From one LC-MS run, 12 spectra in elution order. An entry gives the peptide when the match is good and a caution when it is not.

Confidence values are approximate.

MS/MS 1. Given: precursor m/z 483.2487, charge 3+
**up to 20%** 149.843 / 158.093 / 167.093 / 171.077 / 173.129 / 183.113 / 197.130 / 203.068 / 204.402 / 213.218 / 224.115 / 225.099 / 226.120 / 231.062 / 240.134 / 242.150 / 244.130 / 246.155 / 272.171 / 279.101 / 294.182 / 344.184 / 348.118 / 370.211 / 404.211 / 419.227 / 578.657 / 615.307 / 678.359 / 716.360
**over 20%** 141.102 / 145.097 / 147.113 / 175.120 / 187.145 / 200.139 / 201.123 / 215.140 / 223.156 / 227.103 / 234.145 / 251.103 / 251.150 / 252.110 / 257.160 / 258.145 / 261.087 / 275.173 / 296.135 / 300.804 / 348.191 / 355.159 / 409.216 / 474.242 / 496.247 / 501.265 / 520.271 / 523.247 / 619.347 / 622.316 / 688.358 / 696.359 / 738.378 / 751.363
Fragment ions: 520.271 (y9++), 296.135 (b2+), 147.113 (y1+), 501.265 (y4+), 696.359 (b6+), 275.173 (y2+), 258.145 (y2-NH3+), 496.247 (b4+), 409.216 (b3+), 474.242 (b8++), 257.160 (y2-H2O+), 355.159 (internal PEQ), 615.307 (y5+), 678.359 (b6-H2O+), 404.211 (y3+)
Putative peptide: TH[Carbamidomethyl]LSLSHNPEQK
Match confidence: moderate, 65%
Also possible: [Carbamidomethyl]-THLSLSHNPEQK (very low, 10%)
These differ only in where the modification sits.

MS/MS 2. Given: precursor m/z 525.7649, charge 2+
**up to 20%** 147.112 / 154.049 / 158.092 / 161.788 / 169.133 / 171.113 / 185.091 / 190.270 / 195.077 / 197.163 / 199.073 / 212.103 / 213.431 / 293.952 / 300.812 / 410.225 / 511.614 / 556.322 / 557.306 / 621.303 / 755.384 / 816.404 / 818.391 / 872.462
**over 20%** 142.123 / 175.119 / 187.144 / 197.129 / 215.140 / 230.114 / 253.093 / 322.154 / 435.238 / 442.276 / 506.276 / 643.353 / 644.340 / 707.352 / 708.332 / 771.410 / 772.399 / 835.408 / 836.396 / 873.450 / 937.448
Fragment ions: 187.144 (a2+), 708.332 (y6+), 175.119 (y1+), 772.399 (y7-CH4SO+), 230.114 (internal TQ), 836.396 (y7+), 215.140 (b2+), 644.340 (y6-CH4SO+), 197.129 (b2-H2O+), 435.238 (y3+), 937.448 (y8+), 506.276 (y4+), 322.154 (y2+), 442.276 (y4-CH4SO+), 621.303 (y5+), 557.306 (y5-CH4SO+), 212.103 (internal TQ-H2O), 818.391 (y7-H2O+), 158.092 (y1-NH3+)
Putative peptide: ITQSN[Deamidated]AIM[Oxidation]R
Match confidence: high, 95%
Chemical formula: C42H75N13O16S
Backbone bonds with an ion: 8 of 8

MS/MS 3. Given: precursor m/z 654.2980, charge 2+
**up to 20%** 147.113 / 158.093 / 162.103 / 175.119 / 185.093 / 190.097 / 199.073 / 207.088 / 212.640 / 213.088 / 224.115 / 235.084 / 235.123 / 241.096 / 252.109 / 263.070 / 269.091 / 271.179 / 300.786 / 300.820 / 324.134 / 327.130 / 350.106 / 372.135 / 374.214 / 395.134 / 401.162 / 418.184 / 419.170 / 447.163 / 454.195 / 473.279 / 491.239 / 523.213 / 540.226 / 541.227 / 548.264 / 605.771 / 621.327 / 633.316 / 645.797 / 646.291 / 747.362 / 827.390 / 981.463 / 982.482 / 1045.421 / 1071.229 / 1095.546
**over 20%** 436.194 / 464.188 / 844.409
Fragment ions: 844.409 (y8+), 436.194 (a4+), 464.188 (b4+), 175.119 (y1+), 327.130 (b3+), 252.109 (internal NH), 224.115 (internal NH-CO), 827.390 (y8-NH3+), 747.362 (y7+), 213.088 (b2+), 374.214 (y4+), 981.463 (y9+), 491.239 (y9++), 548.264 (y10++), 447.163 (b4-NH3+), 605.771 (y11++), 645.797 (prec-NH3++), 523.213 (b10-NH3++), 372.135 (internal PNC[Carbamidomethyl]), 633.316 (y6+), 158.093 (y1-NH3+), 473.279 (y5+), 1045.421 (b10-NH3+), 185.093 (a2+)
Putative peptide: PDNHPNC[Carbamidomethyl]VGAAR
Match confidence: very high, 99%
Chemical formula: C52H82N20O18S
Backbone bonds with an ion: 9 of 11

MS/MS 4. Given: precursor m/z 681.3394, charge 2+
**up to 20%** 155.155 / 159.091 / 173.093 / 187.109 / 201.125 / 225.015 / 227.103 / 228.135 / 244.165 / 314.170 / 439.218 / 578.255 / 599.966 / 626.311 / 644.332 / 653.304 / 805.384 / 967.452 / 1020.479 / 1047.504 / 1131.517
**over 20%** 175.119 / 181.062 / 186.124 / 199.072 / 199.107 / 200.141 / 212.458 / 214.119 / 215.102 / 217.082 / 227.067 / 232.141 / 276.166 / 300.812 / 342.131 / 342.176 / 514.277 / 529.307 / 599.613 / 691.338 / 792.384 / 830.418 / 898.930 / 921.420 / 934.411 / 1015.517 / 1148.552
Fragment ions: 186.124 (a2+), 232.141 (y2+), 214.119 (b2+), 921.420 (y9+), 1015.517 (b10+), 175.119 (y1+), 1148.552 (y11+), 342.176 (b3+), 792.384 (y8+), 691.338 (y7+), 1020.479 (y10+), 578.255 (y6+), 1131.517 (y11-NH3+)
Putative peptide: [Carbamidomethyl]-GVQVETISSGDGR
Match confidence: moderate, 65%

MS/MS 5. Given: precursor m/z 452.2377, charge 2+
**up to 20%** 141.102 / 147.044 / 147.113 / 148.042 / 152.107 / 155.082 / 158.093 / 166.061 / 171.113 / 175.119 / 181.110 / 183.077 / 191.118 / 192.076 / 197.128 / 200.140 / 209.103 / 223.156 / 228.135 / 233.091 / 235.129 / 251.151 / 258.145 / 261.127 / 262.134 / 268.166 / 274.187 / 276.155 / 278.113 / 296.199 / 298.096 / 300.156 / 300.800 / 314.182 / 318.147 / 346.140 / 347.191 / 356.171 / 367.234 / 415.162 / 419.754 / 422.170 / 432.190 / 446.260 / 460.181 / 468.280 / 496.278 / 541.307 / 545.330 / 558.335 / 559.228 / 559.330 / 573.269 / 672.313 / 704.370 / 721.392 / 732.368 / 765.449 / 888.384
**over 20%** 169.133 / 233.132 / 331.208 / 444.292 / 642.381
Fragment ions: 331.208 (y3+), 444.292 (y4+), 175.119 (y1+), 541.307 (y5-NH3+), 558.335 (y5+), 274.187 (y2+), 155.082 (a2+), 704.370 (y6-NH3+), 183.077 (b2+), 346.140 (b3+), 158.093 (y1-NH3+), 318.147 (a3+), 573.269 (b5+), 460.181 (b4+), 721.392 (y6+), 314.182 (y3-NH3+), 432.190 (a4+)
Putative peptide: [Glu->pyro-Glu]-EAYNLGVR
Match confidence: moderate, 75%

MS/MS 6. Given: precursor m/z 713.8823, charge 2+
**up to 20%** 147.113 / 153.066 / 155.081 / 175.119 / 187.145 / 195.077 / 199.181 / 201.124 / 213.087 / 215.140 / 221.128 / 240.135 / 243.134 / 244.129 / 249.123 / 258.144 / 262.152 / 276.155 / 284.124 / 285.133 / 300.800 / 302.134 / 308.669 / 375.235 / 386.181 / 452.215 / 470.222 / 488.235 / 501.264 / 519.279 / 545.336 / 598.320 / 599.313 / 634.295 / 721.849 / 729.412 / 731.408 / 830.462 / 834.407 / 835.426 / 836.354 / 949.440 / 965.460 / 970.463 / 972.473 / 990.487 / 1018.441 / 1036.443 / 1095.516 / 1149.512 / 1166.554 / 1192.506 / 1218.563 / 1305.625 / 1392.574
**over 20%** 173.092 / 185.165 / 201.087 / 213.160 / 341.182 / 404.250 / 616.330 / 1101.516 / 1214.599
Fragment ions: 1101.516 (y11+), 185.165 (a2+), 213.160 (b2+), 1214.599 (y12+), 972.473 (y10+), 175.119 (y1+), 731.408 (y7+), 262.152 (y2+), 375.235 (y3+), 545.336 (y5+)
Putative peptide: VLIED[Dehydrated]GSGEAVLSR
Match confidence: moderate, 65%
Also possible: VLIEDGS[Dehydrated]GEAVLSR (very low, 15%); VLIE[Dehydrated]DGSGEAVLSR (very low, 5%)
These differ only in where the modification sits.

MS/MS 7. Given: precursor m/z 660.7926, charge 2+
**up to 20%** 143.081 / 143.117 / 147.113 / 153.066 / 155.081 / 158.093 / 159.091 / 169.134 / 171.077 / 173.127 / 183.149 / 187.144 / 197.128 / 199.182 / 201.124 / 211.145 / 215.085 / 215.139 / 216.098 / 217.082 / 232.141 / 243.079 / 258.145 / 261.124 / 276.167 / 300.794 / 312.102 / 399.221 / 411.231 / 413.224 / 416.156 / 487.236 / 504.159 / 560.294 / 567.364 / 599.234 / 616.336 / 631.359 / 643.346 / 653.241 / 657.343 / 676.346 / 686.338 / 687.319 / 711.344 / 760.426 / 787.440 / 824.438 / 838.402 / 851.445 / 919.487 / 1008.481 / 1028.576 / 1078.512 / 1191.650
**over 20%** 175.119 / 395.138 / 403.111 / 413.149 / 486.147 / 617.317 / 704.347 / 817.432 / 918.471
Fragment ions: 704.347 (y6+), 175.119 (y1+), 617.317 (y5+), 817.432 (y7+), 918.471 (y8+), 403.111 (b3+), 486.147 (b4-H2O+), 215.085 (a2+), 504.159 (b4+), 276.167 (y2+), 413.224 (y3+), 197.128 (internal TL-H2O), 187.144 (internal TL-CO), 201.124 (internal LS), 599.234 (b5-H2O+), 258.145 (internal LSG), 243.079 (b2+), 215.139 (internal TL), 686.338 (y6-H2O+), 1078.512 (y9+), 560.294 (y4+), 687.319 (y6-NH3+), 158.093 (y1-NH3+), 173.127 (internal LS-CO)
Putative peptide: C[Pyro-carbamidomethyl]VC[Carbamidomethyl]TLSGFHTR
Match confidence: moderate, 75%

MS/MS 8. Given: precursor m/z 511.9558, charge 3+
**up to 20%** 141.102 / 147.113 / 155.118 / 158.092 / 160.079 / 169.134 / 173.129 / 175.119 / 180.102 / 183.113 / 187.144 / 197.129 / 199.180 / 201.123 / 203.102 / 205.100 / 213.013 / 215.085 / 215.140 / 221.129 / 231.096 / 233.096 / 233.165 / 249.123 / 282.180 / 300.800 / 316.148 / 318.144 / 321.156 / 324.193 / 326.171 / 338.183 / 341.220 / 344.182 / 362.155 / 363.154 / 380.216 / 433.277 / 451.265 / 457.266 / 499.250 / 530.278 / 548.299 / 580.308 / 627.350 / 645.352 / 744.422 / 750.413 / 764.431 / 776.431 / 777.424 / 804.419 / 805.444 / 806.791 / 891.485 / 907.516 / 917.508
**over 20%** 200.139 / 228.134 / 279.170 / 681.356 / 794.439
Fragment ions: 645.352 (y6+), 187.144 (a2+), 215.140 (b2+), 433.277 (y4+), 197.129 (b2-H2O+), 891.485 (y8+), 147.113 (y1+), 548.299 (y5+), 744.422 (y7+), 530.278 (b5+), 627.350 (y6-H2O+)
Putative peptide: LTVDTIFVPN[Deamidated]TGKK
Match confidence: high, 90%
Chemical formula: C70H116N16O22
Backbone bonds with an ion: 8 of 13

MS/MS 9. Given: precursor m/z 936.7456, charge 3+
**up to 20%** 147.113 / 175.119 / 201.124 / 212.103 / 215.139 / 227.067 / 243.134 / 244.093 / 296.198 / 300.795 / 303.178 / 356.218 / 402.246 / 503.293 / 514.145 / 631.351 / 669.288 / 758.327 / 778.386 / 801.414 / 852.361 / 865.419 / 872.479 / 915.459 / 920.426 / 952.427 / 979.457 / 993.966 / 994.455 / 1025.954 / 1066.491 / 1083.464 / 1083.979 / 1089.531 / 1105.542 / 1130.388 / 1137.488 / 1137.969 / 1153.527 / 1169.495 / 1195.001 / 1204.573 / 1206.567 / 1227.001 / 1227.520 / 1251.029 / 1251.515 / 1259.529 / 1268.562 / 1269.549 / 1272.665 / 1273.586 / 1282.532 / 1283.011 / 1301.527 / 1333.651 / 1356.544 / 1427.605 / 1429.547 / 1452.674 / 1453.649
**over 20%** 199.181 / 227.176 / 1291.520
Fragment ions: 199.181 (a2+), 227.176 (b2+), 1291.520 (y23++), 1153.527 (y10+), 1268.562 (y11+), 175.119 (y1+), 303.178 (y2+), 1259.529 (y23-CH4SO++), 865.419 (y7+), 1227.001 (y22++), 1089.531 (y10-CH4SO+), 1169.495 (y21++), 631.351 (y5+), 215.139 (internal LE-CO), 1066.491 (y9+), 979.457 (y8+), 503.293 (y4+), 402.246 (y3+), 952.427 (y17++), 201.124 (internal SL), 1025.954 (y18++), 1083.464 (y19++), 356.218 (b3+), 243.134 (internal LE), 778.386 (y6+), 1282.532 (y23-H2O++), 1452.674 (y13+), 1283.011 (y23-NH3++), 1427.605 (b13+), 852.361 (y15++), 758.327 (b7+), 1251.515 (y11-NH3+), 915.459 (y8-CH4SO+), 920.426 (y17-CH4SO++), 1356.544 (b12+)
Putative peptide: LLEDGDDFSLNDALDSSNSM[Oxidation]QTVQR with a sodium ion in place of a proton (+21.982 Da) (unlocalised)
Match confidence: high, 90%

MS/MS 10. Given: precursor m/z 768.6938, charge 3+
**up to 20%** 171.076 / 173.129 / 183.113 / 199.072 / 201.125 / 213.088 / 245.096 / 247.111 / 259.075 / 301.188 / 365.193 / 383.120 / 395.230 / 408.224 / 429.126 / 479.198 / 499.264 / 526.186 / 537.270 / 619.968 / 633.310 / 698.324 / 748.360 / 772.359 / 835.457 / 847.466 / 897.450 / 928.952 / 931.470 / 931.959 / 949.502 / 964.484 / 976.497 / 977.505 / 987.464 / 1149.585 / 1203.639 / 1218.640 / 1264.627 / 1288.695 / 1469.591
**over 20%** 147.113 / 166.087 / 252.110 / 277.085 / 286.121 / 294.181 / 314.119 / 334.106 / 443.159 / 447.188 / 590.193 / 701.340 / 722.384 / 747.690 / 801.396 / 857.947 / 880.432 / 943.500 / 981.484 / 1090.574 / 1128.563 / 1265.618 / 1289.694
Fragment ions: 722.384 (y6+), 286.121 (a3+), 443.159 (b4+), 801.396 (y14++), 590.193 (b5+), 314.119 (b3+), 701.340 (y12++), 857.947 (y15++), 447.188 (internal GIEM[Oxidation]), 147.113 (y1+), 294.181 (y2+), 949.502 (y8+), 1264.627 (y11+), 537.270 (y4+), 931.470 (y16++), 835.457 (y7+), 408.224 (y3+), 1149.585 (y10+), 987.464 (y17-NH3++), 1469.591 (b13+)
Putative peptide: C[Pyro-carbamidomethyl]GIEM[Oxidation]LSLHDAENLGKENFK
Match confidence: moderate, 70%

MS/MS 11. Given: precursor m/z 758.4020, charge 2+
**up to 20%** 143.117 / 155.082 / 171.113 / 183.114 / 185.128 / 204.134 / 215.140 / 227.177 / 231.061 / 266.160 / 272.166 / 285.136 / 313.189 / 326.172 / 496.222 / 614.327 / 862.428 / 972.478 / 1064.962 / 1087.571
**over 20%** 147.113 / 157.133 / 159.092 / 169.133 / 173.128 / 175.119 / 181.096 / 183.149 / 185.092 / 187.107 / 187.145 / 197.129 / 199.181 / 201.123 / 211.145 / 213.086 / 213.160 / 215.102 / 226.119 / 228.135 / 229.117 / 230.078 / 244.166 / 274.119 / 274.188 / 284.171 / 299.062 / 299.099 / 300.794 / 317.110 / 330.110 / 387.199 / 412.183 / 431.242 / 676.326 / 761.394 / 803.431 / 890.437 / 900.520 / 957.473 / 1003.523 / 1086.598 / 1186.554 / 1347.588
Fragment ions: 147.113 (y1+), 159.092 (immonium W), 1086.598 (y8+), 299.099 (b3-H2O+), 412.183 (b4-H2O+), 230.078 (b2+), 284.171 (y2+), 431.242 (y3+), 317.110 (b3+), 900.520 (y7+), 266.160 (y2-H2O+), 972.478 (b8+)
Putative peptide: N[Deamidated]NSLWDKLIFHK
Match confidence: low, 55%
Also possible: NN[Deamidated]SLWDKLIFHK (low, 45%)
These differ only in where the modification sits.

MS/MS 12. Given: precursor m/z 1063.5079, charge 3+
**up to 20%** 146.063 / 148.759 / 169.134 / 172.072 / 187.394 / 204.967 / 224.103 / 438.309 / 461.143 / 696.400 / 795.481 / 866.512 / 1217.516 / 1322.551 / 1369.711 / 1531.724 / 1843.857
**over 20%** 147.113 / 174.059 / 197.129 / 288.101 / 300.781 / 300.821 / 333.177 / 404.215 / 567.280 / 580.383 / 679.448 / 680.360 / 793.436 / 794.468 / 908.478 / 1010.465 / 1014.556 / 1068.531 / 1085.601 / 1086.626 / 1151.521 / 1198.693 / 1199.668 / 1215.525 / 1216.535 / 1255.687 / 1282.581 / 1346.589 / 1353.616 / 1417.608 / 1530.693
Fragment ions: 567.280 (y5+), 404.215 (y4+), 1417.608 (y12+), 1346.589 (y11+), 1198.693 (b12+), 1085.601 (b11+), 333.177 (y3+), 680.360 (y6+), 1216.535 (y10+ isotope), 1353.616 (y12-CH4SO+), 1215.525 (y10+), 147.113 (y1+), 1530.693 (y13+), 794.468 (b8+), 1014.556 (b10+), 580.383 (b6+), 1282.581 (y11-CH4SO+), 908.478 (y8+), 679.448 (b7+), 1255.687 (b13+), 197.129 (internal PV), 793.436 (y7+), 169.134 (internal PV-CO), 438.309 (b4+), 172.072 (internal GGG)
Putative peptide: KPVIAAVN[Deamidated]GYALGGGC[Carbamidomethyl]ELAMM[Oxidation]C[Carbamidomethyl]DIIYAGEK
Match confidence: high, 95%
Chemical formula: C138H222N34O44S4
Backbone bonds with an ion: 19 of 29

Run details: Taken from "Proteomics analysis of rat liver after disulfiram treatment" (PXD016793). Organism of origin: Rattus norvegicus. Sample details: strain: Sprague-Dawley; material: liver; treatment: none (standard diet alone); dose: 0 mg/kg body weight; medium: standard diet; time: 12 weeks. The proteins underwent trypsin digestion. Acquisition: HCD on Q Exactive.